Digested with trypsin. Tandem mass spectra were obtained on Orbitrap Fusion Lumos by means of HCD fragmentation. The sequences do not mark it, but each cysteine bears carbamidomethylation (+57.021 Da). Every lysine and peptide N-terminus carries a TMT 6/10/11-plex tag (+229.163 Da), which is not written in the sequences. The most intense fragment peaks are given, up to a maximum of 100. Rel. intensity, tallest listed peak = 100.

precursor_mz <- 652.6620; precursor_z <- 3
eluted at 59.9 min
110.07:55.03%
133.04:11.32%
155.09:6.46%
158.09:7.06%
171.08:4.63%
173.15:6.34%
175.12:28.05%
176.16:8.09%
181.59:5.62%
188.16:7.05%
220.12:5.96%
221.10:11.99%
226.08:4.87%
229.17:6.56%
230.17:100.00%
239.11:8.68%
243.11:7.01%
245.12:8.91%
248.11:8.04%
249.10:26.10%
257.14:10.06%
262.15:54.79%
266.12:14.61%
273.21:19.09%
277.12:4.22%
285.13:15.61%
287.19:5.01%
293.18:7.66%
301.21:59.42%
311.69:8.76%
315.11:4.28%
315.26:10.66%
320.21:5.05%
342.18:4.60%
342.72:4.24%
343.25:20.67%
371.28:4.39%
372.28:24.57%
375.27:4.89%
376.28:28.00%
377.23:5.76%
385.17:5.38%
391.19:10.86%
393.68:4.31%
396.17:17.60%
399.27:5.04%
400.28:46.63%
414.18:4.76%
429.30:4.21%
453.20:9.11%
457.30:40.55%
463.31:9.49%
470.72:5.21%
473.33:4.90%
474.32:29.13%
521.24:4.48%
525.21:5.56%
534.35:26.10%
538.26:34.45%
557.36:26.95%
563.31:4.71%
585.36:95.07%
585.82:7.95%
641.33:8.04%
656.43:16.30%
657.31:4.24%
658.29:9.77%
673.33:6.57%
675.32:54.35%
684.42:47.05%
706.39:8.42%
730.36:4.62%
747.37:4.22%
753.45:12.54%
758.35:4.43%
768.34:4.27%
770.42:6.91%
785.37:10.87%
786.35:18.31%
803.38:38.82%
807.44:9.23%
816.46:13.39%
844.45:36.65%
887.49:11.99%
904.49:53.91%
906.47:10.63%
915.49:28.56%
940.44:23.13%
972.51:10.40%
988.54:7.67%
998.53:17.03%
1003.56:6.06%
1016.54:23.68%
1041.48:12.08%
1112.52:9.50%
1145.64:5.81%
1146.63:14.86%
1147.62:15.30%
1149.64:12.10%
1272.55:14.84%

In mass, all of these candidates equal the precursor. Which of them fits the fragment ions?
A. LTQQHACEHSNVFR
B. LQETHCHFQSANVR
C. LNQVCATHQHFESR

Select C (LNQVCATHQHFESR). Matched ions (b and y): 2 for A, 2 for B and 19 for C.

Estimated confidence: confident, 99%
What each peak is: imm H at 110.07 | imm C(cam) at 133.04 | y1-NH3+ at 158.09 | y1+ at 175.12 | internal-TH-H2O at 221.10 | cleaved tag at 230.17 | internal-TH at 239.11 | internal-NQ at 243.11 | y2-NH3+ at 245.12 | internal-HF-CO at 257.14 | y2+ at 262.15 | internal-HQ at 266.12 | internal-FE at 277.12 | internal-HF at 285.13 | a1+ at 315.26 | internal-NQV at 342.18 | b1+ at 343.25 | y3+ at 391.19 | y6-NH3++ at 393.68 | internal-HFE-H2O at 396.17 | internal-HFE at 414.18 | a2+ at 429.30 | b2+ at 457.30 | y7++ at 470.72 | y4-NH3+ at 521.24 | y4+ at 538.26 | a3+ at 557.36 | b3+ at 585.36 | b9++ at 641.33 | a4+ at 656.43 | y5-H2O+ at 657.31 | y5-NH3+ at 658.29 | y5+ at 675.32 | b4+ at 684.42 | y6-H2O+ at 785.37 | y6-NH3+ at 786.35 | y6+ at 803.38 | a5+ at 816.46 | b5+ at 844.45 | a6+ at 887.49 | b6+ at 915.49 | y7+ at 940.44 | a7+ at 988.54 | b7-H2O+ at 998.53 | b7+ at 1016.54 | y8+ at 1041.48 | y9+ at 1112.52 | y10+ at 1272.55
Further peaks fit a co-eluting peptide: AVPTGDASK, charge 2, m/z 652.39; its peaks: y1+ at 376.28 | b2+ at 400.28 | y2+ at 463.31 | y3+ at 534.35 | y5+ at 706.39 | b6+ at 770.42 | y6+ at 807.44 | y7+ at 904.49 | y8+ at 1003.56